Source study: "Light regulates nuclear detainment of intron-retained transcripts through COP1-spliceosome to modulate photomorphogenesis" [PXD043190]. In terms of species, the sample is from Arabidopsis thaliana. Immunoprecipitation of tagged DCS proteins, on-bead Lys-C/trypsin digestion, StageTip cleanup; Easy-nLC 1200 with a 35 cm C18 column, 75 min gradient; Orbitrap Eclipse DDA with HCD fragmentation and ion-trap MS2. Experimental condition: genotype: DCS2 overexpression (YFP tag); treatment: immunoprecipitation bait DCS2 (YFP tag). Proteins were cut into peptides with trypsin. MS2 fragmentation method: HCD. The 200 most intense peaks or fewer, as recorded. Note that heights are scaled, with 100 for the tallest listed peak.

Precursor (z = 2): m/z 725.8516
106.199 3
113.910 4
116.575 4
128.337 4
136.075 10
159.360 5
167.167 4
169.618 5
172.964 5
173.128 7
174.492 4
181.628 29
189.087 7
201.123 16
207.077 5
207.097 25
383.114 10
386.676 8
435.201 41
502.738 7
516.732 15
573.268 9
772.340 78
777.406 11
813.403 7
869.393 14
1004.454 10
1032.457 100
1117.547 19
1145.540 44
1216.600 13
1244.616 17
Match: RPASNMDPYIVTS
Match probability: 90%
Also possible: none close
Mods: none
Chemical formula: C62H99N17O21S
Intensity explained: 74%
Cleavages seen: 5 of 12
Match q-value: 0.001
Observed mass: 1449.689 Da
Order not fixed by the main ion series: R1-D7, T12-S13
Fragment annotation: 1032.457 is b9 | 772.340 is b7 | 1145.540 is b10 | 435.201 is b8^2 | 207.097 is y2 | 1117.547 is a10 | 1244.616 is b11 | 201.123 is VT internal | 516.732 is b9^2 | 869.393 is b8 | 136.075 is imm Y | 386.676 is b7^2 | 189.087 is y2-H2O | 173.128 is VT-CO internal